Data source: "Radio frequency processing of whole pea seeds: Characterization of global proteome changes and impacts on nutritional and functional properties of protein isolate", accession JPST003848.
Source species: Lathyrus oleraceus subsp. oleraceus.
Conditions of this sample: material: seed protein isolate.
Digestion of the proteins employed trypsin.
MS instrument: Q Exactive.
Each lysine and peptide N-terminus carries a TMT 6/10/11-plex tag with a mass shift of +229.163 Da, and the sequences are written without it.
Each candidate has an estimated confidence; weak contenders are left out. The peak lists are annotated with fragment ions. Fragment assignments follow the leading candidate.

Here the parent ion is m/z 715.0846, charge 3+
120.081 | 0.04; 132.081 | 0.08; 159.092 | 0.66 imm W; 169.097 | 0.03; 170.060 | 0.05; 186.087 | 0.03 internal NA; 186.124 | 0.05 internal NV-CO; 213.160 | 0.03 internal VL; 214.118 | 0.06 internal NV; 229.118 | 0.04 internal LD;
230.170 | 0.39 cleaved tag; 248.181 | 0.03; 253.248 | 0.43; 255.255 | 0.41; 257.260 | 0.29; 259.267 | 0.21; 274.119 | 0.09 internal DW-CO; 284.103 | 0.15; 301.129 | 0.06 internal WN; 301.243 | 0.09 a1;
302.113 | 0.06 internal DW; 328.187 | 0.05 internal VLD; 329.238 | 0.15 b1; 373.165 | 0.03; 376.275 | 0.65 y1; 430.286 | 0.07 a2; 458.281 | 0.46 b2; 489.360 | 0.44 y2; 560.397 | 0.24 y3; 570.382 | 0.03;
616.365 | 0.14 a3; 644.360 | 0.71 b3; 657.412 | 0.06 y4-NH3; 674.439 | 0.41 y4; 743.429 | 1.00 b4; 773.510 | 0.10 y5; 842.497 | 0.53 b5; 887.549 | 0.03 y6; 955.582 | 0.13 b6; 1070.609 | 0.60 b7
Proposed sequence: VEWVVLDWNVNAIK [confident]
Calculated monoisotopic mass: 2142.2243 Da
Intensity explained: 80%
Bond coverage: 13 of 13
Protein: N-acetyltransferase domain-containing protein (KIW84_062917, A0A9D4W7K5)